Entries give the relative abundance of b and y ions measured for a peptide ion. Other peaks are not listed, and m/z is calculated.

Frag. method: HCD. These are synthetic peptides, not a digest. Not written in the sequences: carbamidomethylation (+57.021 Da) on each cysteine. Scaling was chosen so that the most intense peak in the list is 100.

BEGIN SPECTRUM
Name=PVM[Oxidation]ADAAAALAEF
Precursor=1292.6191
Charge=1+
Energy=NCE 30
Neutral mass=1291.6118
m/z         intensidad  asignación
-----------------------------------
166.086     1           y1
197.128     11          b2
344.164     81          b3
415.201     52          b4
530.228     100         b5
601.265     71          b6
672.302     81          b7
743.339     81          b8
814.376     85          b9
927.460     21          b10
998.498     11          b11
1127.540    5           b12
END SPECTRUM

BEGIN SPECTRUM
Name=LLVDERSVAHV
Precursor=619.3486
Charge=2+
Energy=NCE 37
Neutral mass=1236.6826
m/z         intensidad  asignación
-----------------------------------
227.175     42          b2
255.145     57          y2
326.182     11          y3
399.217     8           y7^2+
562.807     12          y10^2+
797.426     51          y7
813.446     14          b7
912.453     53          y8
983.552     100         b9
1011.522    80          y9
1124.606    18          y10
END SPECTRUM

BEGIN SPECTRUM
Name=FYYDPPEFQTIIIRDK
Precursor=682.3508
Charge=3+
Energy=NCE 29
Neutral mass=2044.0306
m/z         intensidad  asignación
-----------------------------------
147.113     4           y1
262.140     1           y2
311.139     15          b2
418.241     2           y3
474.202     1           b3
531.325     3           y4
589.229     2           b4
631.859     1           y10^2+
644.409     4           y5
680.385     6           y11^2+
728.912     100         y12^2+
757.493     2           y6
786.425     5           y13^2+
858.541     3           y7
867.957     6           y14^2+
912.377     1           b7
949.488     1           y15^2+
949.970     2           b15^2+
986.599     3           y8
1133.668    2           y9
1262.710    1           y10
1359.763    3           y11
END SPECTRUM